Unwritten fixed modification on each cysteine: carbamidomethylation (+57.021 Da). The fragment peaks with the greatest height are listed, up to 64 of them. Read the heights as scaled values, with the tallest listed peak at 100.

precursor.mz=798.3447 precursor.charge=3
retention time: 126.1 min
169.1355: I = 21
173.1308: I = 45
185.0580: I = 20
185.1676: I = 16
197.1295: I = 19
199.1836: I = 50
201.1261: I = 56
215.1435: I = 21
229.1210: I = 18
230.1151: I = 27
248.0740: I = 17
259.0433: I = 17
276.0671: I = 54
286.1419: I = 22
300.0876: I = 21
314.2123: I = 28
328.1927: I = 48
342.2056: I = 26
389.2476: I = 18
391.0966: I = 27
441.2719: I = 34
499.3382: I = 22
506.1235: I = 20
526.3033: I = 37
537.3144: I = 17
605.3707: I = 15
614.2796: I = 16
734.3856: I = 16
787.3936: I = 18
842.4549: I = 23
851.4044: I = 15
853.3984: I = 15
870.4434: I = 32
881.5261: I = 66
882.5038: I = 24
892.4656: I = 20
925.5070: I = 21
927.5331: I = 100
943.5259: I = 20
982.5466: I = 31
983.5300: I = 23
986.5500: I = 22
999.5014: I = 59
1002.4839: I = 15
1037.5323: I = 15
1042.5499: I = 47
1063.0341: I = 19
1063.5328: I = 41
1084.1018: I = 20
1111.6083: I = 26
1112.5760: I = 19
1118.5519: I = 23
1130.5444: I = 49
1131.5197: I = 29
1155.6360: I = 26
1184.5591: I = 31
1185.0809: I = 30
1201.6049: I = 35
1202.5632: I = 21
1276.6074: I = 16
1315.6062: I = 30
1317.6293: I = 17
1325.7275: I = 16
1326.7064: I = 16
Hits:
#1 DCDDWESGLNAMECALHLEK [0.90]
Precursor error: +14.7 ppm
Backbone bonds with an ion: 7 of 19
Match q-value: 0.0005
Protein match: Ferritin heavy chain (FTH1, P02794)
Residues: 90-109
Organism: Homo sapiens
Neutral mass: 2392.012 Da
Termini: one end was not made by the enzyme
Ion assignments: {"248.0740": "a2", "276.0671": "b2", "391.0966": "b3", "506.1235": "b4", "526.3033": "y4", "851.4044": "y15++", "999.5014": "y8", "1130.5444": "y9", "1184.5591": "y10-NH3"}

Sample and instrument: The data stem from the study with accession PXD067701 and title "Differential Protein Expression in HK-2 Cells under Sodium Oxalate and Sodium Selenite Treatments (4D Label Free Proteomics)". The biological material was derived from Homo sapiens. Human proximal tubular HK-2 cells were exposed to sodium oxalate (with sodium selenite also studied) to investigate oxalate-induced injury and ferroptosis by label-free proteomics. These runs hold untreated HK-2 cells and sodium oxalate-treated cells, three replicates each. The enzyme used for digestion was trypsin. Spectra from Q Exactive, fragmentation method HCD.